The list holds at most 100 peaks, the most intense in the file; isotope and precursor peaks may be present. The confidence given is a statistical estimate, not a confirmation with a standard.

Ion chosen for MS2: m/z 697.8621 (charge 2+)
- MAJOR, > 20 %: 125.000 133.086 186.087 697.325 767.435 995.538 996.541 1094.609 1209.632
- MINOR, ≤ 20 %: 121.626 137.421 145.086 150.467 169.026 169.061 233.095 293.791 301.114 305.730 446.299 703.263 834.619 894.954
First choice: GQDVDLSYASIVK (prob. 90%)
Error: +0.5 ppm
Bonds covered: 5 of 12
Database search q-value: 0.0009
Measured neutral mass: 1393.710 Da
Matched peaks: y4 446.299, y7 767.435, y9 995.538, y10 1094.609, y11 1209.632, b2 186.087, b3 301.114, b2-NH3 169.061, y9 isotope 996.541

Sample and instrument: organism=Streptococcus pneumoniae. Conditions of this sample: strain: CCUG 17113; material: intact cells (surface-shaved peptides); medium: Columbia agar with 5% horse blood; time: 18 h (stationary phase); extract: trypsin surface shaving; method: Orbitrap Fusion Lumos, DDA. The peptides come from proteins digested with trypsin.